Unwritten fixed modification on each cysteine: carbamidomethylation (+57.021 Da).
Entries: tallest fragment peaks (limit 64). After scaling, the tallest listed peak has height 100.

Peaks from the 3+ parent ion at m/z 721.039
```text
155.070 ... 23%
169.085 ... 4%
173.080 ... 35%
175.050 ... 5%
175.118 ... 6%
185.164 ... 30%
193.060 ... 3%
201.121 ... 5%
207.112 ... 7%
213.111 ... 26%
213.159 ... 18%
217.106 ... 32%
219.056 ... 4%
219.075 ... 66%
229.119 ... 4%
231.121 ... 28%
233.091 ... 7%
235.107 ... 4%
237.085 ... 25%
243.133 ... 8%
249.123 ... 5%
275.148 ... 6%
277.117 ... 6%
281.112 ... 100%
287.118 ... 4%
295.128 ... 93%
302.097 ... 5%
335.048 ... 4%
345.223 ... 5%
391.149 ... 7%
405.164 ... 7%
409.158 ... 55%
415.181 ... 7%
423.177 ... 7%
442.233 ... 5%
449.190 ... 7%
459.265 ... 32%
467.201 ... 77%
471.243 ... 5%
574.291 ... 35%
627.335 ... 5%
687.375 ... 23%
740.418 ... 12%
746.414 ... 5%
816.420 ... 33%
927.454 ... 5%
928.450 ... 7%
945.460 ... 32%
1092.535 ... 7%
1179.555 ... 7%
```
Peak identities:
175.118,y1 +R
345.223,y3 +GL
459.265,y4 +N
574.291,y5 +D
687.375,y6 +L
816.420,y7 +E
945.460,y8 +E
1092.535,y9 +F
1179.555,y10 +S
213.159,b2 +VL
627.335,b6
740.418,b7 +L
442.233,y4-NH3
927.454,y8-H2O
185.164,a2
302.097,int. DEG
415.181,int. LDEG
471.243,int. LLDE
Peptide: VLLDEGLIESFEELDNGLR
ID confidence: confident
Modifications: none
Theoretical neutral mass: 2160.0950 Da
Explained intensity: 29%
Cleavages seen: 12 of 18
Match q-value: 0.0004
Observed mass: 2160.095 Da

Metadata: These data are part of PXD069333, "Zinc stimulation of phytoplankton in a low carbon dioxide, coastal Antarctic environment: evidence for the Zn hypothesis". Sample conditions: organism: marine phytoplankton community (marine metagenome); material: seawater particulate biomass on GFF filter; setting: coastal Antarctic surface ocean, shipboard incubation; treatment: iron. Digest: trypsin. Run on Orbitrap Fusion.